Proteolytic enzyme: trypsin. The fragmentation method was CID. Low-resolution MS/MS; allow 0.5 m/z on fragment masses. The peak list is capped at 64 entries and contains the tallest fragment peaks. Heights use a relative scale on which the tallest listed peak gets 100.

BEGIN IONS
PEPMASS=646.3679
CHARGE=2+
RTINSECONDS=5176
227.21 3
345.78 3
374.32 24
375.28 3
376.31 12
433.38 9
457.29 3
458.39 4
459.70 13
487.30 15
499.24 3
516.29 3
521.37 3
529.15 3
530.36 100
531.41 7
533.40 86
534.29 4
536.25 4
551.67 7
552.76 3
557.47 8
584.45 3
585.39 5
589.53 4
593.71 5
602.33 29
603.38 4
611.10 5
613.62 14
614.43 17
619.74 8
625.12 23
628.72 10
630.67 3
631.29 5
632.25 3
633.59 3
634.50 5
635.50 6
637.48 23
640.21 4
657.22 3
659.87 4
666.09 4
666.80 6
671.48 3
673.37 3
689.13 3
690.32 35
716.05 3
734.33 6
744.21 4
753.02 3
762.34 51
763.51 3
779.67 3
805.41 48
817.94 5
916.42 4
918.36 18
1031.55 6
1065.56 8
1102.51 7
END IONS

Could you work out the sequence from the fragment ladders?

A neutral mass of 1290.721 Da follows from the precursor at m/z 646.3679 with charge 2+.

Reading from the C-terminal end, the y series starts at water plus a proton (19.018):
y1 376.31: +357.29 = K(+229.16)
y2 433.38: +57.07 = G
y3 530.36: +96.98 = P
y4 690.32: +159.96 = C(+57.02)
y5 805.41: +115.09 = D
y6 918.36: +112.95 = L/I
y7 1065.56: +147.20 = F
Whole peptide (MH+) minus the last y ion: 226.17 = a gap, perhaps E + P, or L/I + L/I

The b ions, taken from the N-terminus, build up from a proton (1.007):
b2 227.21: +226.20 = a gap, perhaps E + P, or L/I + L/I
b3 374.32: +147.11 = F
b4 487.30: +112.98 = L/I
b5 602.33: +115.03 = D
b6 762.34: +160.01 = C(+57.02)
b8 916.42: +154.08 = a gap, perhaps G + P
Step from the final b ion to the whole peptide (MH+ - H2O): 357.30 = K(+229.16)

Together the steps give [226.20]FLDC(+57.02)PGK(+229.16), with each open stretch written as its mass. L is written for L/I.

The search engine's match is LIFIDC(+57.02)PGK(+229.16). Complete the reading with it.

226.20: LI, 226.168 by calculation
Calculated mass 1290.721 Da; observed 1290.721 Da.

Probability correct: 99%
Fragment matches: [(530.36, "y3"), (533.40, "y7^2+"), (762.34, "b6"), (805.41, "y5"), (690.32, "y4"), (602.33, "b5"), (374.32, "b3"), (637.48, "precursor-H2O^2+"), (918.36, "y6"), (487.30, "b4"), (459.70, "y6^2+"), (376.31, "y1"), (433.38, "y2"), (1065.56, "y7"), (531.41, "y3 isotope"), (603.38, "b5 isotope"), (916.42, "b8"), (345.78, "y4^2+"), (375.28, "b3 isotope"), (227.21, "b2"), (673.37, "y4-NH3"), (763.51, "b6 isotope")]